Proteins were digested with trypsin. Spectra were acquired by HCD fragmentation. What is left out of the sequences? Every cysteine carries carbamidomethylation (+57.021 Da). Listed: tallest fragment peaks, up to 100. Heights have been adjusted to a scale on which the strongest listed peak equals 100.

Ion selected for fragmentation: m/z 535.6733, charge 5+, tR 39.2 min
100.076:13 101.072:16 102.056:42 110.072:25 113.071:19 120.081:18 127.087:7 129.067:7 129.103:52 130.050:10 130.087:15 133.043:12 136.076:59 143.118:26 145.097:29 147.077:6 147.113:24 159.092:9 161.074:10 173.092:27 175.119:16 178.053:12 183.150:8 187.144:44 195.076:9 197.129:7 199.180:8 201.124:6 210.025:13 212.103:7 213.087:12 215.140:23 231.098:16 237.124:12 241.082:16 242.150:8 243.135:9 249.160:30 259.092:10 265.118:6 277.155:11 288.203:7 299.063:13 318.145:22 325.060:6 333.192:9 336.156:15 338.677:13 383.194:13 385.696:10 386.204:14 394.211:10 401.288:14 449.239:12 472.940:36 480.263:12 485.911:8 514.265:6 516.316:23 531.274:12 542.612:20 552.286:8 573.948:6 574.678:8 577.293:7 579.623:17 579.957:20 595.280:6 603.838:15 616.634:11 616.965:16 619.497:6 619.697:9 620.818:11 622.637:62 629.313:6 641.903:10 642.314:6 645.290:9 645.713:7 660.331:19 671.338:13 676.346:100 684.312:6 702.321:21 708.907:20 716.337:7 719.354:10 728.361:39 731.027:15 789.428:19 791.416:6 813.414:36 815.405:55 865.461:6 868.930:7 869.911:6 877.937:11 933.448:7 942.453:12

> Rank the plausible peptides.
ATYIQTIEEGINTHTHAAKDFWK
Probability: 0.99
Other candidates: none close

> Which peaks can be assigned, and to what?
immonium Q 101.072; immonium E 102.056; immonium H 110.072; immonium F 120.081; y1-H2O 129.103; y1-NH3 130.087; immonium Y 136.076; a2 145.097; y1 147.113; immonium W 159.092; b2 173.092; b3-H2O 318.145; y2 333.192; b3 336.156; GINT internal 386.204; b4 449.239; y3 480.263; y12 3+ 485.911; y14 3+ 542.612; y9 2+ 552.286; b5 577.293; y4 595.280; y10 2+ 620.818; b6-H2O 660.331; y11 2+ 671.338; y12-H2O 2+ 719.354; y12 2+ 728.361; y14 2+ 813.414; y7 865.461; y15-H2O 2+ 868.930; y15 2+ 877.937; y16-H2O 2+ 933.448; y16 2+ 942.453

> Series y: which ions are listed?
y1, y2, y3, y4, y7, y9, y10, y11, y12, y14, y15 and y16.